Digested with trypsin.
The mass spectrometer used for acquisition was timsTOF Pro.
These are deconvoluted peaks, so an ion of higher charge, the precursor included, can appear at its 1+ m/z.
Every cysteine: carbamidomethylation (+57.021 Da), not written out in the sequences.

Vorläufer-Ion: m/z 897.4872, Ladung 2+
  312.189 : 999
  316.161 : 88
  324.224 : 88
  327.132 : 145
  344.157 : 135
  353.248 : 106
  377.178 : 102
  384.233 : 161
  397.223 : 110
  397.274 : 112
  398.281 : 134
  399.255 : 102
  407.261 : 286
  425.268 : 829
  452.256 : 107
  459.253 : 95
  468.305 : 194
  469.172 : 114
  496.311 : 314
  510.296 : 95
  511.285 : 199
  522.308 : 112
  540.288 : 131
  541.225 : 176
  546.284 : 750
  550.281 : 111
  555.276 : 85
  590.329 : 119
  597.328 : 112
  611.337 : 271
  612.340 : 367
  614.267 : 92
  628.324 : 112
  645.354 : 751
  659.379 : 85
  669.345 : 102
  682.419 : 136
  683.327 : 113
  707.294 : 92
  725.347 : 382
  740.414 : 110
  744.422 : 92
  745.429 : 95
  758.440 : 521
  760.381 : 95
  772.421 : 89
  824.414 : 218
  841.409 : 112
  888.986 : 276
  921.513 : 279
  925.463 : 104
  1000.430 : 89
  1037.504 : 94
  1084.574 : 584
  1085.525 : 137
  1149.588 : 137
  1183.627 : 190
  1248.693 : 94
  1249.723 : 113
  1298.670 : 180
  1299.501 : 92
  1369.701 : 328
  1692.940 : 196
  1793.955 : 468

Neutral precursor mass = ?
1792.960 Da, obtained as 2 × (m/z − 1.00728).

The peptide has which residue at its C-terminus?
K, that is, lysine.

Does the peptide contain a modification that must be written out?
None.

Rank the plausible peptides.
TPLIADVYYIVGGTSPK, 99%

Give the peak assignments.
312.189 (b3+) | 327.132 (internal YY) | 407.261 (b4-H2O+) | 425.268 (b4+) | 452.256 (y9-H2O++) | 496.311 (b5+) | 541.225 (internal DVYY) | 546.284 (y6+) | 611.337 (b6+) | 628.324 (y7-NH3+) | 645.354 (y7+) | 758.440 (y8+) | 888.986 (parent-NH3++) | 921.513 (y9+) | 1084.574 (y10+) | 1183.627 (y11+) | 1248.693 (b11+) | 1298.670 (y12+) | 1369.701 (y13+) | 1692.940 (y16+) | 1793.955 (parent+)

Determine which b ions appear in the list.
b3, b4, b5, b6 and b11.

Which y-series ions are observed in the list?
y6, y7, y8, y9, y10, y11, y12, y13 and y16.